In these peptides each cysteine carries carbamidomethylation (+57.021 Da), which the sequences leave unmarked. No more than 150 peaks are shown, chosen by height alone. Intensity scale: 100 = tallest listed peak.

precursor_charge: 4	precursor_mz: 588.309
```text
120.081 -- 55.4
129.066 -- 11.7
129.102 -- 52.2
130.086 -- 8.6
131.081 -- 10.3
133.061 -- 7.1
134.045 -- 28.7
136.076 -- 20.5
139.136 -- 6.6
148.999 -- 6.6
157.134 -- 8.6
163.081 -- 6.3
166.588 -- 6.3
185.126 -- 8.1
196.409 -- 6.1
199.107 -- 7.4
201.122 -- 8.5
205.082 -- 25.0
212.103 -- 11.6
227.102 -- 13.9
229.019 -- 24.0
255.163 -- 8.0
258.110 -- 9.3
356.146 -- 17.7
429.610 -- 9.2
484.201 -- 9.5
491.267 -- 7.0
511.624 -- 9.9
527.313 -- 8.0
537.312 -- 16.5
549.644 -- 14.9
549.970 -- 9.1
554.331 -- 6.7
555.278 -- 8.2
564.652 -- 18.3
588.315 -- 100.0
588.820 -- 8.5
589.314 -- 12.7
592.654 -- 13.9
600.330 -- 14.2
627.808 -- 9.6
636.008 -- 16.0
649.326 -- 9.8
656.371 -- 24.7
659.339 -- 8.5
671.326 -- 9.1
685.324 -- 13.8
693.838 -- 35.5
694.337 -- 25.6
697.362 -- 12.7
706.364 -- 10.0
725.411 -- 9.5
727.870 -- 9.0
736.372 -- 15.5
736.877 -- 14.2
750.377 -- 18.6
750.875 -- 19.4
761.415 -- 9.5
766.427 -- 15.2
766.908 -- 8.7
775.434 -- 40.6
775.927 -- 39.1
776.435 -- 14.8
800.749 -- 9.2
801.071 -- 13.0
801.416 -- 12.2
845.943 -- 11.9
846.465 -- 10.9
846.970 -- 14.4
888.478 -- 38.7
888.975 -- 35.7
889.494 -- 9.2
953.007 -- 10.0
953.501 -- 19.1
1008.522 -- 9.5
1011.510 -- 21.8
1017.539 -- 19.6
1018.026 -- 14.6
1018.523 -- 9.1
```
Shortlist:
#1 KRLEEPEEPKVLTPEEQLAD 90%
Modified residues: none; Cleavages seen: 8 of 19; Protein's organism: Homo sapiens; Measured neutral mass: 2349.207 Da
Fragment ions:
134.045 → y1
205.082 → y2
656.371 → b5
1011.510 → b8
775.434 → b13 2+
549.644 → b14 3+
888.478 → b15 2+
592.654 → b15 3+
953.007 → b16 2+
255.163 → b4-H2O 2+
766.427 → b13-H2O 2+
766.908 → b13-NH3 2+
1008.522 → b17-NH3 2+
356.146 → int(EEP)
484.201 → int(PEEQ)
888.975 → b15 2+ isotope
953.501 → b16 2+ isotope

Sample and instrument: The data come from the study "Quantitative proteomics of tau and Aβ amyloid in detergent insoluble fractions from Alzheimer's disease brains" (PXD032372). Organism(s): Homo sapiens. Experimental condition: material: frontal cortex; clinical group: Alzheimer's disease. Proteins were proteolysed with Lys-N. The spectra come from Orbitrap Eclipse, and fragmentation was by HCD.